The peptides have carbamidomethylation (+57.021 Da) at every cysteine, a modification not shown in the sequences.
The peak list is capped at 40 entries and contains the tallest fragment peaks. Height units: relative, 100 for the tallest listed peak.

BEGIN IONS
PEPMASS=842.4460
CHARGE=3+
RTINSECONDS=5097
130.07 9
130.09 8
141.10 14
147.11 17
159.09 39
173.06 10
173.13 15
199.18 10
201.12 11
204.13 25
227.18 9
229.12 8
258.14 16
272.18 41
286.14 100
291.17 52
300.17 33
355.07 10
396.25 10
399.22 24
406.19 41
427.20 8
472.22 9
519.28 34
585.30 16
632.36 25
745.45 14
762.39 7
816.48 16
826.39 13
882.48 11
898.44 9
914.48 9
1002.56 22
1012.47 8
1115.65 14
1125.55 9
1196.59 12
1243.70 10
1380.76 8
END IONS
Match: GDILWIAM[+15.9949]AGTHQIWALLLDSGK
Estimated confidence: 99%
Elemental formula: C116H181N29O32S | Calculated mass: 2524.3148 Da | Precursor mass error: +0.5 ppm | Intensity explained: 84% | Protein's organism: Homo sapiens | Neutral mass: 2524.316 Da
Annotated peaks:
130.09 y(1)-17
147.11 y(1)
159.09 Imm-W
173.06 b(2)
199.18 internal-IL-28
201.12 internal-DI-28
204.13 y(2)
227.18 internal-IL
229.12 internal-DI
258.14 a(3)
272.18 internal-LW-28
286.14 b(3)
291.17 y(3)
300.17 internal-LW
399.22 b(4)
406.19 y(4)
519.28 y(5)
585.30 b(5)
632.36 y(6)
745.45 y(7)
762.39 b(14)^2
816.48 y(8)
882.48 y(17)-64^2
898.44 b(8)-18
914.48 y(17)^2
1002.56 y(9)
1115.65 y(10)
1243.70 y(11)
1380.76 y(12)

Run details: Derived from Homo sapiens. Conditions of this sample: clinical group: histologically normal; time: fetal; material: heart; extract: SDS-PAGE gel protein fractionation; method: gel fractionation, LTQ Orbitrap Velos; fraction: 12. Digestion protease: trypsin. Fragmented by HCD.